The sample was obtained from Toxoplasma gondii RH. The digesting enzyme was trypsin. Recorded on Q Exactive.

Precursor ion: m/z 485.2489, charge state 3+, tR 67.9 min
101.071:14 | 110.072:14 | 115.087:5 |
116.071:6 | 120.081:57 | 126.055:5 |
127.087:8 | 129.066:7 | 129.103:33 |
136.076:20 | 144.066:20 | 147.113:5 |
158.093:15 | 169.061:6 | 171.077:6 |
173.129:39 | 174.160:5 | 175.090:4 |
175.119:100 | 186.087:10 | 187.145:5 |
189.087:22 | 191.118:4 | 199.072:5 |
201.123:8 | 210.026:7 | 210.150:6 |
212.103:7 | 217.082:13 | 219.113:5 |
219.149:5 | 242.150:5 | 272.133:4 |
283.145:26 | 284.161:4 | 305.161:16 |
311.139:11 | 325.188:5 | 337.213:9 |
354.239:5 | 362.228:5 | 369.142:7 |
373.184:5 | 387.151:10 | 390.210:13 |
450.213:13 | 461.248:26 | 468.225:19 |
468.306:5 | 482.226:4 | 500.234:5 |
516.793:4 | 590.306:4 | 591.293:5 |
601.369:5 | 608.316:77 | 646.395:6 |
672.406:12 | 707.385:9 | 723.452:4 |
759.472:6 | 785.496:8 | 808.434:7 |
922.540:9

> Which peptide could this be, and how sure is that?
DTSTLQTVFATNR 99%

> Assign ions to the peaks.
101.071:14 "imm(Q)" | 110.072:14 "?" | 115.087:5 "?" |
116.071:6 "?" | 120.081:57 "imm(F)" | 126.055:5 "?" |
127.087:8 "?" | 129.066:7 "?" | 129.103:33 "?" |
136.076:20 "?" | 144.066:20 "?" | 147.113:5 "?" |
158.093:15 "y1-NH3+" | 169.061:6 "?" | 171.077:6 "?" |
173.129:39 "internal TV-CO" | 174.160:5 "?" | 175.090:4 "?" |
175.119:100 "y1+" | 186.087:10 "?" | 187.145:5 "?" |
189.087:22 "a2+" | 191.118:4 "internal FA-CO" | 199.072:5 "b2-H2O+" |
201.123:8 "internal TV" | 210.026:7 "?" | 210.150:6 "?" |
212.103:7 "?" | 217.082:13 "b2+" | 219.113:5 "internal FA" |
219.149:5 "?" | 242.150:5 "internal LQ" | 272.133:4 "y2-NH3+" |
283.145:26 "?" | 284.161:4 "?" | 305.161:16 "?" |
311.139:11 "?" | 325.188:5 "?" | 337.213:9 "?" |
354.239:5 "?" | 362.228:5 "?" | 369.142:7 "?" |
373.184:5 "y3-NH3+" | 387.151:10 "b4-H2O+" | 390.210:13 "y3+" |
450.213:13 "?" | 461.248:26 "y4+" | 468.225:19 "?" |
468.306:5 "?" | 482.226:4 "?" | 500.234:5 "b5-H2O+" |
516.793:4 "?" | 590.306:4 "y5-H2O+" | 591.293:5 "y5-NH3+" |
601.369:5 "?" | 608.316:77 "y5+" | 646.395:6 "?" |
672.406:12 "?" | 707.385:9 "y6+" | 723.452:4 "?" |
759.472:6 "?" | 785.496:8 "?" | 808.434:7 "y7+" |
922.540:9 "?"

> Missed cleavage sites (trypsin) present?
None present.

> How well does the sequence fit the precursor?
Against the calculated m/z of 485.2476, the error is +2.7 ppm.